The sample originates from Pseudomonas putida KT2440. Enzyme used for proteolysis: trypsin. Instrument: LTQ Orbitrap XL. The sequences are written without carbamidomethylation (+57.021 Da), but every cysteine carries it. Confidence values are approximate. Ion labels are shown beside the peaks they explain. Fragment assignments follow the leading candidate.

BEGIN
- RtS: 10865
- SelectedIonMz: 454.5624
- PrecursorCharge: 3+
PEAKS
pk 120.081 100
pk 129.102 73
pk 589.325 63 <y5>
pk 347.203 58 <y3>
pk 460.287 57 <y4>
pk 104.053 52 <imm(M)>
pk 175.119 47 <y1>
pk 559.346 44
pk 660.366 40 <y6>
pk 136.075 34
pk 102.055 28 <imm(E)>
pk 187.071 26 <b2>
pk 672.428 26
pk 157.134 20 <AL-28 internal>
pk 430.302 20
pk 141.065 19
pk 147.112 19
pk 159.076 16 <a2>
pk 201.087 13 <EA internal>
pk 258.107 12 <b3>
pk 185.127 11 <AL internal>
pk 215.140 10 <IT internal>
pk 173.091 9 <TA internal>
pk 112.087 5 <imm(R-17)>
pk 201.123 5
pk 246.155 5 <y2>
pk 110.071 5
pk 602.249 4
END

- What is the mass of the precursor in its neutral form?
  1360.665 Da, the result of (m/z minus 1.00728) times 3.

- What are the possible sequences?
  ADALEAMAEITAR
Probability correct: 99%